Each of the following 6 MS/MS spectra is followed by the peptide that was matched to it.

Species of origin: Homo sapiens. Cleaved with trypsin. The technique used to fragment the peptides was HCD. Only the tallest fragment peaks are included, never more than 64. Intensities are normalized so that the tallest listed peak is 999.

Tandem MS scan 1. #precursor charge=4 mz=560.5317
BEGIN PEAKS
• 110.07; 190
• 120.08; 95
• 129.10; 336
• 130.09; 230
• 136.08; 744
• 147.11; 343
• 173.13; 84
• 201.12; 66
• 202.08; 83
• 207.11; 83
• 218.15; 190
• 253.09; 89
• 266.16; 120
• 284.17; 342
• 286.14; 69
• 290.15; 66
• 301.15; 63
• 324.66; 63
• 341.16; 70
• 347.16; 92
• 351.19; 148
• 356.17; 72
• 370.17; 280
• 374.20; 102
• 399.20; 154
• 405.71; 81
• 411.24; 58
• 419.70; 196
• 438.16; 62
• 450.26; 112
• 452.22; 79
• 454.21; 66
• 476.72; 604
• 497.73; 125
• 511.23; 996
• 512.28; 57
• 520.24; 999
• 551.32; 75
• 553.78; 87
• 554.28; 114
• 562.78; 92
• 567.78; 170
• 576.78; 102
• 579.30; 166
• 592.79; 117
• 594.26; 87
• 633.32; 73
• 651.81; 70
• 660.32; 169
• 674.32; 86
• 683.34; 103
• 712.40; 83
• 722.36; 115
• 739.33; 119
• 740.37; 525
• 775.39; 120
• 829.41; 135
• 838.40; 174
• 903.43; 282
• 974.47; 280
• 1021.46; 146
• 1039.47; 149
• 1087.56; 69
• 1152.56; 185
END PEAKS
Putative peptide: RGHVEC(cam)VNSLIAYGGNIDHK
ID confidence: 0.99
Mods: carbamidomethylation on C6; Elemental formula: C95H151N31O30S; Share of listed intensity explained: 79%; From protein: Ankyrin repeat and SOCS box protein 9 (ASB9, Q96DX5); Species: Homo sapiens; Residues whose order the peaks leave open: R1-H3, G15-N16
Annotation: 520.24 (b9²⁺) | 511.23 (b9-H2O²⁺) | 136.08 (imm Y) | 476.72 (b8²⁺) | 740.37 (y7) | 147.11 (y1) | 284.17 (y2) | 129.10 (y1-H2O) | 903.43 (y8) | 974.47 (y9) | 370.17 (b6²⁺) | 130.09 (y1-NH3) | 419.70 (b7²⁺) | 110.07 (imm H) | 1152.56 (b10) | 838.40 (b7) | 567.78 (b10-H2O²⁺) | 579.30 (b5) | 399.20 (y3) | 1039.47 (b9) | 351.19 (b3) | 1021.46 (b9-H2O) | 266.16 (y2-H2O) | 739.33 (b6) | 722.36 (y7-H2O) | 450.26 (b4) | 683.34 (y6) | 576.78 (b10²⁺) | 347.16 (b9³⁺) | 253.09 (internal DH) | 173.13 (internal SL-CO) | 202.08 (internal NS) | 452.22 (y8²⁺) | 633.32 (b11²⁺) | 1087.56 (y10) | 290.15 (b5²⁺) | 201.12 (internal SL) | 301.15 (internal VNS) | 512.28 (y4)

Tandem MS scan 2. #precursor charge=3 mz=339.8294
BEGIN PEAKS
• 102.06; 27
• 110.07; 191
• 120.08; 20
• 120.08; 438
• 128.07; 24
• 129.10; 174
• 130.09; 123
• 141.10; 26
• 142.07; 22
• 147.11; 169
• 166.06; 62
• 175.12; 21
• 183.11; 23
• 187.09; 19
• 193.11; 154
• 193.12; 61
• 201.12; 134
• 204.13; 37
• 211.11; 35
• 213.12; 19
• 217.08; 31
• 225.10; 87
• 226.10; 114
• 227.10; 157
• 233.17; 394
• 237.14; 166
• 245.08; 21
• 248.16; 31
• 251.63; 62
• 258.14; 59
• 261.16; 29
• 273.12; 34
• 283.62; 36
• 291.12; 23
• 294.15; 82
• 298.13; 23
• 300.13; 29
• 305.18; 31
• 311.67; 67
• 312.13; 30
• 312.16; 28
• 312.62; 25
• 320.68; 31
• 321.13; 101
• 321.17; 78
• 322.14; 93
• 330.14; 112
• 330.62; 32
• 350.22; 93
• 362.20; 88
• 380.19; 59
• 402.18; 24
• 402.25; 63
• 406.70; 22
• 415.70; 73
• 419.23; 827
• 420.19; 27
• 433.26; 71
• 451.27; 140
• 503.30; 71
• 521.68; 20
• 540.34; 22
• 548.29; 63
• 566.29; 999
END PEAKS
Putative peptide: (carb)-FGFGFGGTGK
ID confidence: 0.90
Mods: carbamylation on the N-terminus; Elemental formula: C48H64N12O13; Share of listed intensity explained: 46%; From protein: ATP-dependent RNA helicase DDX1 (DDX1, Q92499); Species: Homo sapiens; Residues whose order the peaks leave open: F1-G4
Annotation: 566.29 (y6) | 419.23 (y5) | 120.08 (imm F) | 129.10 (y1-H2O) | 147.11 (y1) | 130.09 (y1-NH3) | 362.20 (y4) | 548.29 (y6-H2O) | 204.13 (y2) | 273.12 (internal GGTG) | 305.18 (y3)

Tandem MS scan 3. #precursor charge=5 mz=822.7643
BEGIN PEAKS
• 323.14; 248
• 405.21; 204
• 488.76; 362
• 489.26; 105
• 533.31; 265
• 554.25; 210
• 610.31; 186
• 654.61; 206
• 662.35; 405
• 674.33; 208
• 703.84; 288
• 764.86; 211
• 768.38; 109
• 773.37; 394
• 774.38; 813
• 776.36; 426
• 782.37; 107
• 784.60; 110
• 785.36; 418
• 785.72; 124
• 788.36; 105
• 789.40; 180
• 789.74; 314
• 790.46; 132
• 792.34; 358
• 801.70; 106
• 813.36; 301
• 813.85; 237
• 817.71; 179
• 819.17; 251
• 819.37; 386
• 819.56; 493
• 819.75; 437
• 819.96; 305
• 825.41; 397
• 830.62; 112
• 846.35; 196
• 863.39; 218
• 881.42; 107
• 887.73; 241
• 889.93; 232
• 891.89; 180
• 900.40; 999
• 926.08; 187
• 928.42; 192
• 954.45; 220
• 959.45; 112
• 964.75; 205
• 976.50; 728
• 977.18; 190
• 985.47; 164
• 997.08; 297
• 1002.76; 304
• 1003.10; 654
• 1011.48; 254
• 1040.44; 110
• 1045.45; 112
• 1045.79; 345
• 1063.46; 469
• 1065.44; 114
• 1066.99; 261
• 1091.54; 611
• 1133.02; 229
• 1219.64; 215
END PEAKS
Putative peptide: (ac)-MNNKFDALKDDDSGDHDQNEENSTQKDGEKEKTER
ID confidence: 0.90
Mods: acetylation on the N-terminus; Elemental formula: C164H257N51O71S; Share of listed intensity explained: 40%; From protein: Eukaryotic translation initiation factor 4E type 2 (EIF4E2, O60573); Species: Homo sapiens; Residues whose order the peaks leave open: M1-D6, A7-K9, S13-H16, D17-Q18, N22-Q25, G28-K30, T33-R35
Annotation: 976.50 (y8) | 1003.10 (y26³⁺+i) | 1091.54 (y9) | 662.35 (y5) | 825.41 (y14²⁺) | 819.37 (precursor-H2O⁵⁺+i) | 488.76 (y8²⁺) | 792.34 (b6) | 1002.76 (y26³⁺) | 533.31 (y4) | 1066.99 (y18-NH3²⁺) | 1011.48 (y17²⁺) | 819.17 (precursor-H2O⁵⁺) | 887.73 (y23³⁺) | 889.93 (y15²⁺) | 1133.02 (y19²⁺) | 954.45 (y16²⁺) | 1219.64 (y10) | 405.21 (y3) | 846.35 (b7-NH3) | 926.08 (y24³⁺) | 881.42 (y15-NH3²⁺)

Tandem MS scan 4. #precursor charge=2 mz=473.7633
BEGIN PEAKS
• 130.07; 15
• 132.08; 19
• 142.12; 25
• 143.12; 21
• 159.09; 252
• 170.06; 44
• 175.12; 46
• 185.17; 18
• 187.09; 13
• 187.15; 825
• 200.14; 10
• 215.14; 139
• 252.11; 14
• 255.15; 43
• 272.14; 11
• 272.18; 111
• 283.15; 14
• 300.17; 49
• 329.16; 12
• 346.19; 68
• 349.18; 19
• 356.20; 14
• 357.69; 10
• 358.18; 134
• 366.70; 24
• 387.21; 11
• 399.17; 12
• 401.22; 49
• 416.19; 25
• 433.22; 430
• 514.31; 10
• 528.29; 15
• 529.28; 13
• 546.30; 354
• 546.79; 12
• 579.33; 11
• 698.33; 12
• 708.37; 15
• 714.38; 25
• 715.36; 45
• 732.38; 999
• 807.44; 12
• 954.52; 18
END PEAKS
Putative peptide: TIWLSGNR
ID confidence: 0.99
Mods: none; Elemental formula: C42H67N13O12; Share of listed intensity explained: 91%; From protein: Leucine-rich repeat-containing protein 10 (LRRC10, Q5BKY1); Species: Homo sapiens; Residues whose order the peaks leave open: T1-I2, G6-N7
Annotation: 732.38 (y6) | 187.15 (a2) | 433.22 (y4) | 546.30 (y5) | 159.09 (imm W) | 215.14 (b2) | 358.18 (y6-NH3²⁺) | 272.18 (internal IW-CO) | 346.19 (y3) | 401.22 (b3) | 300.17 (internal IW) | 175.12 (y1) | 715.36 (y6-NH3) | 416.19 (y4-NH3) | 714.38 (y6-H2O) | 366.70 (y6²⁺) | 528.29 (y5-H2O) | 529.28 (y5-NH3) | 329.16 (y3-NH3) | 387.21 (internal WLS) | 272.14 (y2-NH3) | 514.31 (b4) | 357.69 (y6-H2O²⁺)

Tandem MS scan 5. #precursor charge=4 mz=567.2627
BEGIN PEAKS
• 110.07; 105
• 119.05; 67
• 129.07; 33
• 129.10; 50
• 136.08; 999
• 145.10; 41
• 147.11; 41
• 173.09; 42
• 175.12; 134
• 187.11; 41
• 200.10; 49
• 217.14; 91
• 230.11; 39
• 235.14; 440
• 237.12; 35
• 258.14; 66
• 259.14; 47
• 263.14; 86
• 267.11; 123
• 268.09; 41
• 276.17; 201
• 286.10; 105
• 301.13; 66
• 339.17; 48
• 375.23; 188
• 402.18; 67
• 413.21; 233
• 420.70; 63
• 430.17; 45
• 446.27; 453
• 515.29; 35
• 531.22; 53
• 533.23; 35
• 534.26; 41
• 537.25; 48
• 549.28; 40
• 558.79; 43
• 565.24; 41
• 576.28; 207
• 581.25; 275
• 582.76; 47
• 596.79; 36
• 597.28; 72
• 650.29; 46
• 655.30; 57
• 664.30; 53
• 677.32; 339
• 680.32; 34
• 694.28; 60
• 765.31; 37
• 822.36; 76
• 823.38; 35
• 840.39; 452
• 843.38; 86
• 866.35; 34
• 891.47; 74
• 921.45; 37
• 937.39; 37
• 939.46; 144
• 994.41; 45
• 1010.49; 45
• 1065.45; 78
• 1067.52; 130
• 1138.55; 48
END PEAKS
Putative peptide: (ac)-MTRHGKNC(cam)TAGAVYTYHEK
ID confidence: 0.90
Mods: acetylation on the N-terminus and carbamidomethylation on C8; Elemental formula: C96H148N30O30S2; Share of listed intensity explained: 61%; From protein: Nitric oxide synthase-interacting protein (NOSIP, Q9Y314); Species: Homo sapiens; Residues whose order the peaks leave open: M1-T9, H17-E18
Annotation: 136.08 (imm Y) | 840.39 (y6) | 235.14 (internal VY-CO) | 677.32 (y5) | 413.21 (y3) | 576.28 (y4) | 939.46 (y7) | 1067.52 (y9) | 267.11 (internal HE) | 110.07 (imm H) | 263.14 (internal VY) | 402.18 (internal TYH) | 258.14 (y2-H2O) | 420.70 (y6²⁺) | 655.30 (b12-H2O²⁺) | 531.22 (internal TYHE) | 664.30 (b12²⁺) | 129.10 (y1-H2O) | 200.10 (internal AGA) | 1138.55 (y10) | 339.17 (y5²⁺) | 430.17 (internal YHE) | 1010.49 (y8) | 173.09 (internal TA) | 147.11 (y1) | 565.24 (internal YTYH) | 145.10 (internal TA-CO) | 534.26 (y9²⁺) | 230.11 (internal TAG) | 921.45 (y7-H2O) | 129.07 (internal AG)

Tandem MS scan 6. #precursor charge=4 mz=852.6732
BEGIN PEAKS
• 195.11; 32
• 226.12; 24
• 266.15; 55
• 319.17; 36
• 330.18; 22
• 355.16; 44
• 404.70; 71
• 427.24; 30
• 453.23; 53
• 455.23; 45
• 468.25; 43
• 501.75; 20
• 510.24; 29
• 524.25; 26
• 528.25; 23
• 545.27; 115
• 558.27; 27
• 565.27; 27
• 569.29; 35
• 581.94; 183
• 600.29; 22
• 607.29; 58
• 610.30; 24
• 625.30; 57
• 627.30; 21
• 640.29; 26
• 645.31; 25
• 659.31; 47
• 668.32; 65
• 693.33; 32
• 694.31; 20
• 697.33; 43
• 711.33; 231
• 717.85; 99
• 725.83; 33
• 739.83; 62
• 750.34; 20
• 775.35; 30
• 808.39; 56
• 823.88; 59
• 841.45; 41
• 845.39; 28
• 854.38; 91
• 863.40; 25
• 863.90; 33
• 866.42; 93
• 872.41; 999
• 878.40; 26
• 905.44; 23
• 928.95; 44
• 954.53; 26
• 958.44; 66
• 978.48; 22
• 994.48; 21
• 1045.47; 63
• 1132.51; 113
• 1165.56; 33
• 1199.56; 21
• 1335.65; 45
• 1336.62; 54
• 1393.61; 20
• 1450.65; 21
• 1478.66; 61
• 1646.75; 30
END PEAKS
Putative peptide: PQELDQPPPYSTVVIPPAPEEEQPSHPEGSR
ID confidence: 0.99
Mods: none; Elemental formula: C150H227N39O52; Share of listed intensity explained: 64%; From protein: Transmembrane protein 139 (TMEM139, Q8IV31); Species: Homo sapiens; Residues whose order the peaks leave open: P1-Q2, D5-Q6, P9-Y10, S11-V13, P19-E22, P24-H26, P27-E28, G29-R31
Annotation: 872.41 (y16²⁺) | 711.33 (b6) | 581.94 (y16³⁺) | 545.27 (y5) | 866.42 (y8) | 739.83 (y13²⁺) | 1478.66 (y13) | 823.88 (y15²⁺) | 808.39 (b7) | 266.15 (internal PPA) | 1336.62 (b12-NH3) | 455.23 (internal PPPY) | 355.16 (b3) | 928.95 (y17²⁺) | 468.25 (b4) | 319.17 (y3) | 863.90 (y16-NH3²⁺) | 1165.56 (b10) | 693.33 (b6-H2O) | 195.11 (internal PP) | 775.35 (y14²⁺) | 1646.75 (y15) | 565.27 (b5-H2O) | 863.40 (y16-H2O²⁺) | 226.12 (b2) | 905.44 (b8) | 528.25 (y5-NH3) | 978.48 (y18²⁺) | 994.48 (y9) | 694.31 (b6-NH3)